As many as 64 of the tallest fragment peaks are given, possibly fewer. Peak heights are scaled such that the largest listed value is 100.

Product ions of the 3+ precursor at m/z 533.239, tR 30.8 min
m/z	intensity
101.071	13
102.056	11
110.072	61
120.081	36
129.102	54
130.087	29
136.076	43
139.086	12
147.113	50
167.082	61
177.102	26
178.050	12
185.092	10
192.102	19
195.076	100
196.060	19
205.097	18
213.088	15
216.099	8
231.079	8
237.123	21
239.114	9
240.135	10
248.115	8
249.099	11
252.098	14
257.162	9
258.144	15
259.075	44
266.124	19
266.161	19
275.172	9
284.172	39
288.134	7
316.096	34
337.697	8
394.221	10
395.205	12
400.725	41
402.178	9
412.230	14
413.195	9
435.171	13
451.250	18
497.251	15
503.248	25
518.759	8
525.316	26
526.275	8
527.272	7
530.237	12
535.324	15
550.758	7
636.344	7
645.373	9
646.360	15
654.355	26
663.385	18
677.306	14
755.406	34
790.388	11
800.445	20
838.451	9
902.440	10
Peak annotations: 147.113 = y1, 284.172 = y2, 412.230 = y3, 525.316 = y4, 654.355 = y5, 755.406 = y6, 902.440 = y7, 129.102 = y1-H2O, 130.087 = y1-NH3, 266.161 = y2-H2O, 394.221 = y3-H2O, 395.205 = y3-NH3, 636.344 = y5-H2O, 550.758 = y9-NH3 2+, 213.088 = b2-CH4SO, 259.075 = b2-H2O, 316.096 = b3-H2O, 102.056 = a1, 101.071 = immonium Q, 110.072 = immonium H, 120.081 = immonium F
Putative peptide: EM[+15.9949]GFTNM[+15.9949]TEIQHK (99%)
Mods: oxidation on M2 and oxidation on M7
Bonds covered: 7 of 12
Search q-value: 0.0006
Protein match: ATP-dependent RNA helicase DDX18 (DDX18, Q9NVP1)
Position in protein: 196-208
Species: Homo sapiens
Stretches of unproven order: E1-N6

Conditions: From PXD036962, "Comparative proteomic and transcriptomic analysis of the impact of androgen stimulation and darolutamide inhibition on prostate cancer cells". In terms of species, the sample is from Homo sapiens. Sample details: strain: VCaP; material: prostate cancer cell line. The peptides come from proteins digested with trypsin. For these measurements the instrument was Q Exactive Plus and fragmentation was done by HCD.